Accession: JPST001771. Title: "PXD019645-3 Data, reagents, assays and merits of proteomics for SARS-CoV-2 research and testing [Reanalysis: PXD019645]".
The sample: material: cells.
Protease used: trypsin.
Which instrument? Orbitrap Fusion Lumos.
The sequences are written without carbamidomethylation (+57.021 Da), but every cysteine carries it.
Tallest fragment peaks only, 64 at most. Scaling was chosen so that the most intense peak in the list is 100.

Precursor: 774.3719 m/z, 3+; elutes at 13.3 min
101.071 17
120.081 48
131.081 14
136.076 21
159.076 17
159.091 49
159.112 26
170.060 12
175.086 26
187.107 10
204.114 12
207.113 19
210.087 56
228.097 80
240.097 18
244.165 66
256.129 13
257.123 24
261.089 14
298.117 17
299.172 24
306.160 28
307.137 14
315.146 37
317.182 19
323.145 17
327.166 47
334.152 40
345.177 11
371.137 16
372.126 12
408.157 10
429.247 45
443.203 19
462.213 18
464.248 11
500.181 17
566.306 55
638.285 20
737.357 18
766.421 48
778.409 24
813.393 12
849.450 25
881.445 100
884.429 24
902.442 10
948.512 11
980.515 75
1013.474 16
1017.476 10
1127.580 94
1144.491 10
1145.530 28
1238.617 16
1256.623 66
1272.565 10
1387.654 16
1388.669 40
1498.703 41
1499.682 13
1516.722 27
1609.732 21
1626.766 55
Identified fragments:
244.17 y2 +PK
429.25 y4 +GQ
566.31 y5 +H
766.42 y7 +SL
881.45 y8 +D
980.52 y9 +V
1127.58 y10 +F
1256.62 y11 +E
1387.65 y12 +M
159.08 b2 +AS
345.18 b4 +SV
1238.62 y11-18
1498.70 y13-17
1626.77 y14-17
813.39 y14-18(2+)
228.10 b3-18
327.17 b4-18
131.08 a2
317.18 a4
159.11 SV-28 internal
187.11 SV internal
257.12 QQ internal
261.09 ME internal
306.16 FW-28 internal
315.15 WQ internal
323.15 HGQ internal
334.15 FW internal
408.16 MEF internal
443.20 WQQ internal
462.21 FWQ internal
101.07 imm. Q
120.08 imm. F
159.09 imm. W
Call: ASSVFWQQMEFVDSLHGQPK - confident, 99%
Formula: C105H153N27O31S | Share of listed intensity explained: 67% | Bond coverage: 11 of 19 | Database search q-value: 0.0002 | Measured neutral mass: 2320.094 Da